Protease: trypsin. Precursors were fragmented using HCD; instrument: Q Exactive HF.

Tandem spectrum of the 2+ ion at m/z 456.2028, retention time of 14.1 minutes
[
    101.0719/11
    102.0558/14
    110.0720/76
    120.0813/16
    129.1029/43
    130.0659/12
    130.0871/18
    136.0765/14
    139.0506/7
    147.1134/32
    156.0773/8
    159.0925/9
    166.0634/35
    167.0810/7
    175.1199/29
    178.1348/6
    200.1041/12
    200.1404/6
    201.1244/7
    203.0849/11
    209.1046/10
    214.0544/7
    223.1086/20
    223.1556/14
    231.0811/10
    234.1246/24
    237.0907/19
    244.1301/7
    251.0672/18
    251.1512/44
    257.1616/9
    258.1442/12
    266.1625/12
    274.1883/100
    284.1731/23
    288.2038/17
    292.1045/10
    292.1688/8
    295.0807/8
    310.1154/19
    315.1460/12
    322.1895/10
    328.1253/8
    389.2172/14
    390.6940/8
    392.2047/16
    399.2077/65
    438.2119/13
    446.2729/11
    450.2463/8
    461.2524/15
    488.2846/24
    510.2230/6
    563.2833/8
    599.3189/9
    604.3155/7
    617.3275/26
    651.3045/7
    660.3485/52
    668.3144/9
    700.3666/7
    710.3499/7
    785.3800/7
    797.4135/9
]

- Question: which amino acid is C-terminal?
  Arginine (R)

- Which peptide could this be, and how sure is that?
  M(ox)M(ox)EVDVR (almost certain, 99%)

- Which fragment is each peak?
  102.06: immonium E, 175.12: y1, 231.08: b2-CH4SO, 257.16: y2-NH3, 274.19: y2, 295.08: b2, 389.22: y3, 488.28: y4, 599.32: y5-H2O, 617.33: y5, 700.37: y6-CH4SO